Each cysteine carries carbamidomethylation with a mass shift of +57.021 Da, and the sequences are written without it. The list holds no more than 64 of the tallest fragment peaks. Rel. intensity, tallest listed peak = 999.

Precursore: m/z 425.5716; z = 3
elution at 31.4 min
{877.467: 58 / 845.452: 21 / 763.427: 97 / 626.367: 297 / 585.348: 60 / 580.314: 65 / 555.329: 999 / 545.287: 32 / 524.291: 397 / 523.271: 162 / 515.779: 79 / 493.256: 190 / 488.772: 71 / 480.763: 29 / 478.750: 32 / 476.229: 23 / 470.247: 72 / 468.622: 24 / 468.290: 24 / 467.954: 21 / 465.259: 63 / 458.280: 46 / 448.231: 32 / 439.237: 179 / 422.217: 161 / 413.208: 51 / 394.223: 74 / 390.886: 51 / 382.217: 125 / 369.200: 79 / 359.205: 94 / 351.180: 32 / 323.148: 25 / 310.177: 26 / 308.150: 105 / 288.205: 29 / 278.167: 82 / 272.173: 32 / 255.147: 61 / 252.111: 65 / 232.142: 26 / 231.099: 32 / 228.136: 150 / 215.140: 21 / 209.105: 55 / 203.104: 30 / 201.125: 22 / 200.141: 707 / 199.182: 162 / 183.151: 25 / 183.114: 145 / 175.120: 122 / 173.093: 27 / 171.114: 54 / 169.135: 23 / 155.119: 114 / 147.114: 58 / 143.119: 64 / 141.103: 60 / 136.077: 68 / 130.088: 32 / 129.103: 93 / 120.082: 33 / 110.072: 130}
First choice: NIAVNHAPVSPR
Chance of being right: 99%
PTMs: none
Precursor error: +3.0 ppm
Bond coverage: 10 of 11
Neutral mass: 1273.693 Da
Ion assignments:
{877.467: 58 = y8+ / 845.452: 21 = unassigned / 763.427: 97 = y7+ / 626.367: 297 = y6+ / 585.348: 60 = unassigned / 580.314: 65 = unassigned / 555.329: 999 = y5+ / 545.287: 32 = unassigned / 524.291: 397 = y10++ / 523.271: 162 = unassigned / 515.779: 79 = y10-NH3++ / 493.256: 190 = unassigned / 488.772: 71 = y9++ / 480.763: 29 = unassigned / 478.750: 32 = unassigned / 476.229: 23 = unassigned / 470.247: 72 = unassigned / 468.622: 24 = unassigned / 468.290: 24 = unassigned / 467.954: 21 = unassigned / 465.259: 63 = unassigned / 458.280: 46 = y4+ / 448.231: 32 = unassigned / 439.237: 179 = y8++ / 422.217: 161 = int. AVNH / 413.208: 51 = unassigned / 394.223: 74 = unassigned / 390.886: 51 = unassigned / 382.217: 125 = y7++ / 369.200: 79 = unassigned / 359.205: 94 = y3+ / 351.180: 32 = int. VNH / 323.148: 25 = int. NHA / 310.177: 26 = unassigned / 308.150: 105 = unassigned / 288.205: 29 = unassigned / 278.167: 82 = y5++ / 272.173: 32 = y2+ / 255.147: 61 = y2-NH3+ / 252.111: 65 = int. NH / 232.142: 26 = unassigned / 231.099: 32 = unassigned / 228.136: 150 = b2+ / 215.140: 21 = unassigned / 209.105: 55 = int. HA / 203.104: 30 = unassigned / 201.125: 22 = unassigned / 200.141: 707 = a2+ / 199.182: 162 = unassigned / 183.151: 25 = unassigned / 183.114: 145 = unassigned / 175.120: 122 = y1+ / 173.093: 27 = unassigned / 171.114: 54 = int. AV / 169.135: 23 = unassigned / 155.119: 114 = unassigned / 147.114: 58 = unassigned / 143.119: 64 = int. AV-CO / 141.103: 60 = unassigned / 136.077: 68 = unassigned / 130.088: 32 = unassigned / 129.103: 93 = unassigned / 120.082: 33 = unassigned / 110.072: 130 = imm. H}

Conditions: Organism(s): Homo sapiens. Frag. method: HCD.